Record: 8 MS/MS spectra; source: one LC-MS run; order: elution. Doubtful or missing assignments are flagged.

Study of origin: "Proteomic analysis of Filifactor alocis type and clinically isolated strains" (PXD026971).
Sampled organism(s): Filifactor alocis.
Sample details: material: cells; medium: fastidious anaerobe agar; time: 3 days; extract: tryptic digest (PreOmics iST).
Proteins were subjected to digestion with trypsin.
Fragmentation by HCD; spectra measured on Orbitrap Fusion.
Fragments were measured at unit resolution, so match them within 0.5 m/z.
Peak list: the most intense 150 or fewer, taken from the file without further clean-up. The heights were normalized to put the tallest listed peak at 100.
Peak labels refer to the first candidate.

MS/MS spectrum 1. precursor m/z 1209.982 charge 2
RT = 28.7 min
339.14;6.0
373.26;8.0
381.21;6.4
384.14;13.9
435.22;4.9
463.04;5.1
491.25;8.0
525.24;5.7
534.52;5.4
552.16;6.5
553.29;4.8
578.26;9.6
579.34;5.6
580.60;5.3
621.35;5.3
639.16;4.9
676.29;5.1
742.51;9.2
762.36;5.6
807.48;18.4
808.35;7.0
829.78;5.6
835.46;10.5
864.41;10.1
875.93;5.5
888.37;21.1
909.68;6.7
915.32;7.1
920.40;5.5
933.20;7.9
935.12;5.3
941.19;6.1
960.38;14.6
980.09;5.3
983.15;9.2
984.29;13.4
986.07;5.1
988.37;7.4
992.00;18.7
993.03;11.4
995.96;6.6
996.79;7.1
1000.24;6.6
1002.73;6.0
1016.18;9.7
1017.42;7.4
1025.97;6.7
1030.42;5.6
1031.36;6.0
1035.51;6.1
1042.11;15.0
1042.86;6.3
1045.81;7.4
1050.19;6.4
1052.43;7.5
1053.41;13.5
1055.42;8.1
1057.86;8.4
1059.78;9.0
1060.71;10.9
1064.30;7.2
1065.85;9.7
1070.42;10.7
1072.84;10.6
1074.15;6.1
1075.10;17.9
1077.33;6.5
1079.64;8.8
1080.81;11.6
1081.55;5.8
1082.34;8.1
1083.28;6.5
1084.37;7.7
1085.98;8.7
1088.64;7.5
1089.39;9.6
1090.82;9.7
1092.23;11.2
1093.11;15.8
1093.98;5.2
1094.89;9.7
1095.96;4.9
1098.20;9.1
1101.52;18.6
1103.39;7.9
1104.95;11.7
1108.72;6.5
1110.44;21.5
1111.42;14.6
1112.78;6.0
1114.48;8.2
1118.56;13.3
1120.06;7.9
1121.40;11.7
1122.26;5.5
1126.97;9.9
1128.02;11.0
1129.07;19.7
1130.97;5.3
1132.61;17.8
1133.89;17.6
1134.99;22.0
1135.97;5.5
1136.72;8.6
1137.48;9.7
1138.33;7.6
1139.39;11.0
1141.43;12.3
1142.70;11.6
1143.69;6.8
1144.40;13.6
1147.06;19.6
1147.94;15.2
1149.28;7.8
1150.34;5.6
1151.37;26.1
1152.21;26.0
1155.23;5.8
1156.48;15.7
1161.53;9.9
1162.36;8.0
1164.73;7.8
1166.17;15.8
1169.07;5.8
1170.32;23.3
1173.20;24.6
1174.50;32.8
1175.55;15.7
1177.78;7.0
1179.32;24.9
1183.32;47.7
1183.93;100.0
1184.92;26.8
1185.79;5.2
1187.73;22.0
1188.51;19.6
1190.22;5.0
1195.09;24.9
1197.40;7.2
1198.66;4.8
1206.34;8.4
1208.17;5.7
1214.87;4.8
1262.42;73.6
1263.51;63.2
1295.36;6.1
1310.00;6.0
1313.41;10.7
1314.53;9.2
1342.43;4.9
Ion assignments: no ion series assigned
Match: not identified
Measured neutral mass: 2417.949 Da

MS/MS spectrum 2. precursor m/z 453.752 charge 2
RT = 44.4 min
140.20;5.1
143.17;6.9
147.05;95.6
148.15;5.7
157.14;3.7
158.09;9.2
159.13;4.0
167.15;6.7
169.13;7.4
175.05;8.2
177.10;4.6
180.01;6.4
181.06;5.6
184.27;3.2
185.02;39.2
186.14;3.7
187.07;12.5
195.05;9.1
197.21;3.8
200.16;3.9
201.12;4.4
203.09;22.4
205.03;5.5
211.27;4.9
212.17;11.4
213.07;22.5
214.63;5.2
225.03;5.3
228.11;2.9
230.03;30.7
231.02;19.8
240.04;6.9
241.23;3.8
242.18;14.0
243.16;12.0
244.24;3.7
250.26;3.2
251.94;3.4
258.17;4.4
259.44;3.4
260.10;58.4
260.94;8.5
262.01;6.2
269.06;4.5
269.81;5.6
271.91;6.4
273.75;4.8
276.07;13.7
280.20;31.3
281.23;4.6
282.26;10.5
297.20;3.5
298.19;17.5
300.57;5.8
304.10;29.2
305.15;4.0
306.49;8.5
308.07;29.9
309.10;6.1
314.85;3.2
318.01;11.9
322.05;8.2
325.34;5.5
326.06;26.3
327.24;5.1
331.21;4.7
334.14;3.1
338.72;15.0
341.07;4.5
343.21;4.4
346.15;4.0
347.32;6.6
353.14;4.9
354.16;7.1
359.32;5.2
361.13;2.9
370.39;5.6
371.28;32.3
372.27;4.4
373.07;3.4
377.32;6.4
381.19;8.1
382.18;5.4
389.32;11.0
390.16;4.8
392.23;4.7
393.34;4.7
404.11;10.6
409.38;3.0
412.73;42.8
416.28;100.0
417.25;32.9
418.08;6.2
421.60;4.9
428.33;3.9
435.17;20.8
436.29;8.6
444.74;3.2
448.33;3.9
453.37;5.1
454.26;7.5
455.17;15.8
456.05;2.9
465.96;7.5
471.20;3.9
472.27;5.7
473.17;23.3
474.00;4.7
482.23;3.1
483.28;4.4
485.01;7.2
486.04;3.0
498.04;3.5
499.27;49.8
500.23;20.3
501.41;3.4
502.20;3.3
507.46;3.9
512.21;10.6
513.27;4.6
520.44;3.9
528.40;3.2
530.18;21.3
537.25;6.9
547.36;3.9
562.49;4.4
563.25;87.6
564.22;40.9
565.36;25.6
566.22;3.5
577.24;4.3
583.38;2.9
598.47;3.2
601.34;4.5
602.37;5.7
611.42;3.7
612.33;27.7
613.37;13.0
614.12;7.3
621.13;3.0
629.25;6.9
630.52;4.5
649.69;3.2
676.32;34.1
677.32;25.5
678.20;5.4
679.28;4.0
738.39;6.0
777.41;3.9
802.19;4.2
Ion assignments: y4 416.28, y1 147.05, y5 563.25, y2 260.10, y5 iso1 564.22, y6 676.32, y4 iso1 417.25, b3-H2O 326.06, b4-H2O 473.17, b2-H2O 213.07, a2 203.09, b5-H2O 530.18, b2 231.02, y6++ 338.72, y2-H2O 242.18, y7++ 389.32, y5++ 282.26, b6-H2O 629.25, b4-H2O iso1 474.00, y7 777.41
Match: ETIM[+15.9949]GVLK - 0.99
Mods: oxidation on M4; Calculated mass: 905.4892 Da; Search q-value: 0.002; Measured neutral mass: 905.489 Da; Residues whose order the peaks leave open: G5-V6

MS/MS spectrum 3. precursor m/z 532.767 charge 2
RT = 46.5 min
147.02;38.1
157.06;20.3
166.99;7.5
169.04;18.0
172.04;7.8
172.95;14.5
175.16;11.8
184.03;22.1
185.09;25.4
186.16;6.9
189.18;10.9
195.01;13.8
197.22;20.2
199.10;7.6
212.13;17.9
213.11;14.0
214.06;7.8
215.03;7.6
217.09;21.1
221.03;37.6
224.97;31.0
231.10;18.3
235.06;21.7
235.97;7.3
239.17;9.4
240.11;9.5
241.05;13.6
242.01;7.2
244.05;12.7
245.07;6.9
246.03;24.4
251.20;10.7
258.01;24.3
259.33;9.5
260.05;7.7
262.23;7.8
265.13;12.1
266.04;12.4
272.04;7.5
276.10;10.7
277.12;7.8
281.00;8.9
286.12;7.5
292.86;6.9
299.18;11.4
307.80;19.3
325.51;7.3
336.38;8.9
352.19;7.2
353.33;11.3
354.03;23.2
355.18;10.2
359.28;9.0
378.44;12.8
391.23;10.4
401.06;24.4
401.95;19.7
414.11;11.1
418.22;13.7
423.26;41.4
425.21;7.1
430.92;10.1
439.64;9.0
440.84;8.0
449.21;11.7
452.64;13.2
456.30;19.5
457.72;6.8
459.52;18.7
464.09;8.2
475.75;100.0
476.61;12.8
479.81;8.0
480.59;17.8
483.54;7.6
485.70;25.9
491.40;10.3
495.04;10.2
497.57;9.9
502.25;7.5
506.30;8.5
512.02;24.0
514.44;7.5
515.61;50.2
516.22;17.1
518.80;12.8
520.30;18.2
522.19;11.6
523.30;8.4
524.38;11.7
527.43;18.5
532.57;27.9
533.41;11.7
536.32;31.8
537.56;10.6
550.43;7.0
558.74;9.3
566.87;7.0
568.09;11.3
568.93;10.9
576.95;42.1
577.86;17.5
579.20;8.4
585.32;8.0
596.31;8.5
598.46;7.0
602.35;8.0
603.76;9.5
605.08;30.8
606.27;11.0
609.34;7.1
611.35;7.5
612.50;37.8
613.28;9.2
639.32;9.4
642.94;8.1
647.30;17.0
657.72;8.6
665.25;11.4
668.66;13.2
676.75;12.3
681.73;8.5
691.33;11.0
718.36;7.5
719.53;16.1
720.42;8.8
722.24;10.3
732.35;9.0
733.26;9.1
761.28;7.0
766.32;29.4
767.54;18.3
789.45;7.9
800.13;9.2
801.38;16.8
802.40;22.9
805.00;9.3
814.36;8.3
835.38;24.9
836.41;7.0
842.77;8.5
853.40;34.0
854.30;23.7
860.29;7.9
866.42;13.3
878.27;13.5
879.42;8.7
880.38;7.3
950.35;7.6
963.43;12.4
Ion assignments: y8++ 475.75, y3 423.26, y1 147.02, y7 853.40, y4 536.32, y6 766.32, y7 iso1 854.30, a2 184.03, b2 212.13, b2-NH3 195.01, y5 665.25, b3 299.18, y2 276.10, b7 789.45, y8 950.35
Match: NPSTELFEK - 0.99
Mods: none; Calculated mass: 1063.5186 Da; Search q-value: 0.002; Measured neutral mass: 1063.519 Da; Residues whose order the peaks leave open: none

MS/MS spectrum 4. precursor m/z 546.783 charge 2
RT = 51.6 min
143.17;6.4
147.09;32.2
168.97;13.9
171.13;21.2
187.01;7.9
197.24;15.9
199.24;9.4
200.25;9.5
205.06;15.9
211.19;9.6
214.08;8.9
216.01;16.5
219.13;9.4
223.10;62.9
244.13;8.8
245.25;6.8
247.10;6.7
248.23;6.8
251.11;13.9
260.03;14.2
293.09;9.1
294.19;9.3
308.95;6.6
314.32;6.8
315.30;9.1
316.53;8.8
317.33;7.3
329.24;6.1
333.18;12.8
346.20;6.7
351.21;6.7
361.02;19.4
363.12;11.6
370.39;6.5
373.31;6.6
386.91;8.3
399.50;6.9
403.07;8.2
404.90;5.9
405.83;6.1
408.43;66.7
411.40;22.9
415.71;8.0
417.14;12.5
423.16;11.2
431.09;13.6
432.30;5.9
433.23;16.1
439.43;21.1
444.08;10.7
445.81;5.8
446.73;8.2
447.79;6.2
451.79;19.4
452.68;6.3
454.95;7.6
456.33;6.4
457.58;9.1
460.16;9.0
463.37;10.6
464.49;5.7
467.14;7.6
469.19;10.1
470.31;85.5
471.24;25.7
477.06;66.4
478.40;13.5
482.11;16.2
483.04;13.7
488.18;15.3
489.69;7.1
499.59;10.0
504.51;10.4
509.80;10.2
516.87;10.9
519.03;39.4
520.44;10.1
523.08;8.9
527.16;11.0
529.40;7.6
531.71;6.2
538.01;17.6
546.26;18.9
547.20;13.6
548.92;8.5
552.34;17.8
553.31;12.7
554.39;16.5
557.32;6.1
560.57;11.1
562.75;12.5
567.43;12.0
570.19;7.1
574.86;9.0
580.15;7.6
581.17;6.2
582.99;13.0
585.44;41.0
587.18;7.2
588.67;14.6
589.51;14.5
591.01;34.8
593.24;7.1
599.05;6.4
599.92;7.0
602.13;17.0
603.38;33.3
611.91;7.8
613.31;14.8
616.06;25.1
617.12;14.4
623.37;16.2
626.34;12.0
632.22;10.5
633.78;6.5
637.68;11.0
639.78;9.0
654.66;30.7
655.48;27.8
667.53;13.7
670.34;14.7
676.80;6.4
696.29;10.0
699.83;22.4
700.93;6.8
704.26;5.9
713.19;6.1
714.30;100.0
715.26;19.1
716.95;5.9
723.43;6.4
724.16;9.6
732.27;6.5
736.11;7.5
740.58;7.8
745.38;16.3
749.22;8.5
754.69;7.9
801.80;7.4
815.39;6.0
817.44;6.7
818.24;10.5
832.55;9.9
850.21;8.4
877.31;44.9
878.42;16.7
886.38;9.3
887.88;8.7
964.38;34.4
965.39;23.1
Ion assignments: y6 714.30, y4 470.31, y7 877.31, y5 585.44, y8 964.38, y1 147.09, y4 iso1 471.24, y8 iso1 965.39, b4-H2O 361.02, y6 iso1 715.26, parent-H2O++ 538.01, y7 iso1 878.42, b3 216.01, y2 260.03, a4 351.21, y3 373.31, b8-H2O 815.39
Match: GASYEDPILK - 0.90
Mods: none; Calculated mass: 1091.5499 Da; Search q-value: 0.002; Measured neutral mass: 1091.551 Da; Residues whose order the peaks leave open: G1-A2

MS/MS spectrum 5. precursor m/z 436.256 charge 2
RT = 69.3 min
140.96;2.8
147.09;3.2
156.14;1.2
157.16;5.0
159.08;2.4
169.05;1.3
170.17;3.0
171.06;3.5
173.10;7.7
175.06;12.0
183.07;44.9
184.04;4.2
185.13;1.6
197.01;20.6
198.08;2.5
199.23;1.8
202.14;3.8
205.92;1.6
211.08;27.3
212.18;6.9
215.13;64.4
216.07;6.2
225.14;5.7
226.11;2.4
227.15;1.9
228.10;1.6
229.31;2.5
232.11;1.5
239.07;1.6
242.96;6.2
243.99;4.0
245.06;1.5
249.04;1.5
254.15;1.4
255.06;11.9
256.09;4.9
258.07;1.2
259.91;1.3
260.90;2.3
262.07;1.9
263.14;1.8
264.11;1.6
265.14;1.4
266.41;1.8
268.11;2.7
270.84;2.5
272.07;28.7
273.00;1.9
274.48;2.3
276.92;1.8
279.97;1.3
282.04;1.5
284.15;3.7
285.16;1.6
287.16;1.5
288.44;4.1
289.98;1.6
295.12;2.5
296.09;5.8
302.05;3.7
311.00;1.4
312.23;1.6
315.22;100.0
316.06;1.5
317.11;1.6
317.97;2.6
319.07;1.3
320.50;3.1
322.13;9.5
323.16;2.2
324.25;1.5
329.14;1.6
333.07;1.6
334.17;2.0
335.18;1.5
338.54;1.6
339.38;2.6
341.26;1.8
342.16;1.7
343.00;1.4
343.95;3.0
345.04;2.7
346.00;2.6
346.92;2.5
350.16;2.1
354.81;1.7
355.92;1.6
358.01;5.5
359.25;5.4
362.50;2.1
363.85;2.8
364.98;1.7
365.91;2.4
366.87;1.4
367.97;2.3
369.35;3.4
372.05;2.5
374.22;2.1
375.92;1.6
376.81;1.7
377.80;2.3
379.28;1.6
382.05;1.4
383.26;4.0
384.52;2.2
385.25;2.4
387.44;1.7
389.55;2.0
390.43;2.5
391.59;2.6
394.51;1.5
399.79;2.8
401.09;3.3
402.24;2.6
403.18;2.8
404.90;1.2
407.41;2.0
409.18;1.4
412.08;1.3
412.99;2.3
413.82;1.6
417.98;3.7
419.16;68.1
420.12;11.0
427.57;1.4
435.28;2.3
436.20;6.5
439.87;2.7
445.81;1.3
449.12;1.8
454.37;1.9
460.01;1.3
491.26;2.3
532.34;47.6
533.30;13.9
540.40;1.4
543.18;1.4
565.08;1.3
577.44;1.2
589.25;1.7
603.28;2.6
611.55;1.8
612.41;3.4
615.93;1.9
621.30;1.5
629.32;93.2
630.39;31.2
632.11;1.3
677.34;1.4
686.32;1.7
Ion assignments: y5++ 315.22, y5 629.32, y3 419.16, a2 215.13, y4 532.34, y5 iso1 630.39, y2 272.07, y4 iso1 533.30, y1 175.06, y2-NH3 255.06, y3 iso1 420.12, b3-H2O 322.13, b2-H2O 225.14
Match: ELPLFPR - 0.95
Mods: none; Calculated mass: 870.4963 Da; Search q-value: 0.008; Measured neutral mass: 870.497 Da; Residues whose order the peaks leave open: E1-L2

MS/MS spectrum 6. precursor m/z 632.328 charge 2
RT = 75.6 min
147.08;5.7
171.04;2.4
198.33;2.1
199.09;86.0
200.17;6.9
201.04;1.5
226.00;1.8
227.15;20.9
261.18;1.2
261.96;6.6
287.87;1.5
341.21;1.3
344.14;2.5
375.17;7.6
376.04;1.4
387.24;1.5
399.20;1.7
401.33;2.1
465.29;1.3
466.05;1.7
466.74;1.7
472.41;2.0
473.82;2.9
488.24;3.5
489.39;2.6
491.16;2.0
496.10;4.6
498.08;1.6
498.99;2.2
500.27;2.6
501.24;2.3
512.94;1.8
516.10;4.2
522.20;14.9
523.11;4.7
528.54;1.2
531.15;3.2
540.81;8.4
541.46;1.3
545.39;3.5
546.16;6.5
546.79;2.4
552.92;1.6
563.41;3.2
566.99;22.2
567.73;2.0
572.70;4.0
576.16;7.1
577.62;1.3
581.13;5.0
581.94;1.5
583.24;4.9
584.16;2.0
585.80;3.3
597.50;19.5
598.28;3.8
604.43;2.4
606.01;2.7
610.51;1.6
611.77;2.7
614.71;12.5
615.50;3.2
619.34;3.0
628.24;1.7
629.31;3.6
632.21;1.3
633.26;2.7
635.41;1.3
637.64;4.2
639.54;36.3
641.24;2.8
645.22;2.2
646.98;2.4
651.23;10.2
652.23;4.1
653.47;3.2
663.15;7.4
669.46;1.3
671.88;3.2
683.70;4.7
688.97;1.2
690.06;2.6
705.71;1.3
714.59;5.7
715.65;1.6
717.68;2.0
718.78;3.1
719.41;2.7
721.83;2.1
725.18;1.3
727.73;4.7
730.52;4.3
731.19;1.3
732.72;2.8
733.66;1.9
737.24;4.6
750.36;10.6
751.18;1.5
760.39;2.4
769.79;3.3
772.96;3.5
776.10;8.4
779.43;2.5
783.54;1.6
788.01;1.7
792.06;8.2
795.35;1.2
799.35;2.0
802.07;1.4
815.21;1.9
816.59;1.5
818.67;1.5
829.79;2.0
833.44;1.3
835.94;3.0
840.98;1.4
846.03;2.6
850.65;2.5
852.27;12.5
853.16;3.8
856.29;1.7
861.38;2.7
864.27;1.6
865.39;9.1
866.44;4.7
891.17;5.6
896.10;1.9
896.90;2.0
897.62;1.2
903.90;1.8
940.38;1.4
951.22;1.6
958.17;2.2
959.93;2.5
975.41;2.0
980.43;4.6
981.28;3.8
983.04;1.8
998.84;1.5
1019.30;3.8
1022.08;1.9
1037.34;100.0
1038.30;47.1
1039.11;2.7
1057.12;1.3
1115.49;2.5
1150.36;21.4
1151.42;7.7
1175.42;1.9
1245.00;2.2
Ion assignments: no ion series assigned
Match: none found
Measured neutral mass: 1262.641 Da

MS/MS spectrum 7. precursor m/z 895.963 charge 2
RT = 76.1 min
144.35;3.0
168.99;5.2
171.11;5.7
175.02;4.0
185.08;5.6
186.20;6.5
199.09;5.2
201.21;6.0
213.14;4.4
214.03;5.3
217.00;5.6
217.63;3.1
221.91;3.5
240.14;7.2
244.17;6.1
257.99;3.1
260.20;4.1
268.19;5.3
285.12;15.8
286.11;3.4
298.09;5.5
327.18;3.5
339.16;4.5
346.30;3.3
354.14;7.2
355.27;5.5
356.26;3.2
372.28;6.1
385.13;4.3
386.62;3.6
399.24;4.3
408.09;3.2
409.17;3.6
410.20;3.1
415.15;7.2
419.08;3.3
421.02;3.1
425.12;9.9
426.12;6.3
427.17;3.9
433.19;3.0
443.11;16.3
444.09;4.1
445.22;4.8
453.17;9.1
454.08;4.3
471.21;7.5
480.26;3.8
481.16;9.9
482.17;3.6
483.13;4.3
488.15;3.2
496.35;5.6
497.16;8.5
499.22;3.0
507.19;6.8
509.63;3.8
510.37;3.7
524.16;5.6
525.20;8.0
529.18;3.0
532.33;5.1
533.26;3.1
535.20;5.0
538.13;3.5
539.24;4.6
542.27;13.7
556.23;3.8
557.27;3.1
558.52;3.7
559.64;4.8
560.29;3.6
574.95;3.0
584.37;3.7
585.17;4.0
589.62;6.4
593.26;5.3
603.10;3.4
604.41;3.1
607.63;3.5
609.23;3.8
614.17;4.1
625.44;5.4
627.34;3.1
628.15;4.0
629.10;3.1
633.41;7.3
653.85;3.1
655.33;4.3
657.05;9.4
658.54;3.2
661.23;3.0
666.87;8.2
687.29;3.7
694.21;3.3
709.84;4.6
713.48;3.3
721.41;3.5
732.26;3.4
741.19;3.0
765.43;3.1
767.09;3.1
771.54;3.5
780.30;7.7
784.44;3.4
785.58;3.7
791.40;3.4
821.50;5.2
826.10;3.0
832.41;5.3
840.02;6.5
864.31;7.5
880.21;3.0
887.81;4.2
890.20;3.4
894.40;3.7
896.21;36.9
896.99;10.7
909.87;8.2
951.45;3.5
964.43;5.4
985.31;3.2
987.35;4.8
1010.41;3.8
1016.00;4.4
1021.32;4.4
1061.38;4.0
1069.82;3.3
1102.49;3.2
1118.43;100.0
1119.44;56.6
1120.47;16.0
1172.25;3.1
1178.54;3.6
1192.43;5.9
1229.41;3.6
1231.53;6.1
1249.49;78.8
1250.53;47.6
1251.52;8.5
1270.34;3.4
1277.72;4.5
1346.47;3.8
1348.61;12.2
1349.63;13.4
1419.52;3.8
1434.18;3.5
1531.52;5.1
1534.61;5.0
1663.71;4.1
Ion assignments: y10 1118.43, y11 1249.49, y10 iso1 1119.44, y11 iso1 1250.53, b5 443.11, b6 or y5-NH3 542.27, y12 1348.61, b5-H2O 425.12, b6-NH3 525.20, a5 415.15, b4-H2O 354.14, y11-H2O 1231.53, b6-H2O 524.16, b5 iso1 444.09, y1 175.02, y7 791.40, b3 257.99
Match: ASVNAVMPTEMTITAVR - 0.90
Mods: none; Calculated mass: 1789.9066 Da; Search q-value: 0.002; Measured neutral mass: 1789.911 Da; Residues whose order the peaks leave open: A1-V3, N4-A5, P8-E10, M11-V16

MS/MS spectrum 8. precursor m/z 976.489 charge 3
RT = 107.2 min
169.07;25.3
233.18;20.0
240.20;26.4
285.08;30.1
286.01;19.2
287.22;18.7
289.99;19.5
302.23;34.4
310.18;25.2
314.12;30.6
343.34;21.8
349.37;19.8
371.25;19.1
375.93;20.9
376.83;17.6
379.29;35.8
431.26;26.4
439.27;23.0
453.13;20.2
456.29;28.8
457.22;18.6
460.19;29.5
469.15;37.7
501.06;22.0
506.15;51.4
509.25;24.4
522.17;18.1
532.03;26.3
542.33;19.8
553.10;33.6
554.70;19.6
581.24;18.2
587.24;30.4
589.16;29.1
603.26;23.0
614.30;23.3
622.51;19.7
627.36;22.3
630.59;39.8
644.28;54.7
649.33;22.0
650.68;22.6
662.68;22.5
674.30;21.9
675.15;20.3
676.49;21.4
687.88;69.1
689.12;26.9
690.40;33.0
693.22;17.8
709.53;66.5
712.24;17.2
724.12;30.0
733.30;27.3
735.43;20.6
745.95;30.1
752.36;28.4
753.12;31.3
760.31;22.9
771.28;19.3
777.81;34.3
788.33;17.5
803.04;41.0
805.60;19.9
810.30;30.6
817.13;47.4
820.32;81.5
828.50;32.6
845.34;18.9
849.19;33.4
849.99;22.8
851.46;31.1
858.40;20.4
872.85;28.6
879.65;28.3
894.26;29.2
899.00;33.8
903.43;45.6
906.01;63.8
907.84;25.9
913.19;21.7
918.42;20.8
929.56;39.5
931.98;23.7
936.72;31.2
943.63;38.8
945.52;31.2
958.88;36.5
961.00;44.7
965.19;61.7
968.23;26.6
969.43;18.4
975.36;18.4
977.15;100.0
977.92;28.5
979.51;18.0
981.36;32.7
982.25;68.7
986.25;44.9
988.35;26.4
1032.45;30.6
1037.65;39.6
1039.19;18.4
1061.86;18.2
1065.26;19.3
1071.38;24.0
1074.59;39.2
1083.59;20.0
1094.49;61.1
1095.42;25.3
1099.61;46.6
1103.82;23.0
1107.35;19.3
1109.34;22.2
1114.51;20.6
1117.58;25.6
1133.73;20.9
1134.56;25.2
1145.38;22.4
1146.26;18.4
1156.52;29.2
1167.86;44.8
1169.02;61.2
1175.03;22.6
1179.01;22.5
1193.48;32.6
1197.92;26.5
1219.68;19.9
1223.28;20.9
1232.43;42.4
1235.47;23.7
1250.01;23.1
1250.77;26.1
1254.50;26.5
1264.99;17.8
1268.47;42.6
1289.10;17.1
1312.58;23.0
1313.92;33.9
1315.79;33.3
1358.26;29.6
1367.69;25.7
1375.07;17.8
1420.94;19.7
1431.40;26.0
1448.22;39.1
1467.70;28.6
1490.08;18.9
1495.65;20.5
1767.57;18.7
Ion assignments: no ion series assigned
Match: unassigned
Measured neutral mass: 2926.445 Da